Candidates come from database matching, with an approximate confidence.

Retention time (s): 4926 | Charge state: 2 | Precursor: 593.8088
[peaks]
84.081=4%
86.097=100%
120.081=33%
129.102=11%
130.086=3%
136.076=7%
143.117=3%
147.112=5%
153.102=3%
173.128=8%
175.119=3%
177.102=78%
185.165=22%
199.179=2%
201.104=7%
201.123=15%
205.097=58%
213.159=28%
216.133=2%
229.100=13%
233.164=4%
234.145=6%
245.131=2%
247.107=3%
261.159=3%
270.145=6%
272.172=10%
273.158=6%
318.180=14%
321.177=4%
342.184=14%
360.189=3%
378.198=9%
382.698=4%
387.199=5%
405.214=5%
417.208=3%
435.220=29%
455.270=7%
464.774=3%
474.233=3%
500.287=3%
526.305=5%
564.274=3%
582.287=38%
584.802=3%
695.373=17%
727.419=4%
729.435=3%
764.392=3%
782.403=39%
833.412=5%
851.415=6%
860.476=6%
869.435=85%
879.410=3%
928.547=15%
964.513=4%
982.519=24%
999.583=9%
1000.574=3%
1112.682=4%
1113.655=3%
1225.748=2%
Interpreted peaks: 147.11 -> y1+; 234.15 -> y2+; 321.18 -> y3+; 378.20 -> y4+; 435.22 -> y5+; 582.29 -> y6+; 695.37 -> y7+; 782.40 -> y8+; 869.44 -> y9+; 982.52 -> y10+; 205.10 -> b2+; 318.18 -> b3+; 405.21 -> b4+; 129.10 -> y1-H2O+; 130.09 -> y1-NH3+; 216.13 -> y2-H2O+; 360.19 -> y4-H2O+; 417.21 -> y5-H2O+; 564.27 -> y6-H2O+; 764.39 -> y8-H2O+; 382.70 -> y8-H2O++; 964.51 -> y10-H2O+; 387.20 -> b4-H2O+; 474.23 -> b5-H2O+; 177.10 -> a2+; 584.80 -> parent-H2O++; 173.13 -> int. LS-CO; 201.12 -> int. LS; 233.16 -> int. FL-CO; 261.16 -> int. FL; 84.08 -> imm K-NH3; 86.10 -> imm L/I; 120.08 -> imm F
Ranking:
- GFLSSLFGGSSK: secure
Mods: none; Chemical formula: C54H83N13O17; Theoretical neutral mass: 1185.6030 Da; Intensity explained: 75%; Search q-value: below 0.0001; Protein: Soluble NSF attachment protein (A0A7M7QDW3); Observed mass: 1185.603 Da; Stretches of unproven order: G1-F2

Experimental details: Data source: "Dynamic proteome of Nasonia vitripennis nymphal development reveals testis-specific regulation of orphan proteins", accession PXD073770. The biological source of the sample is Nasonia vitripennis. Digested with trypsin. Spectrometer: Q Exactive HF.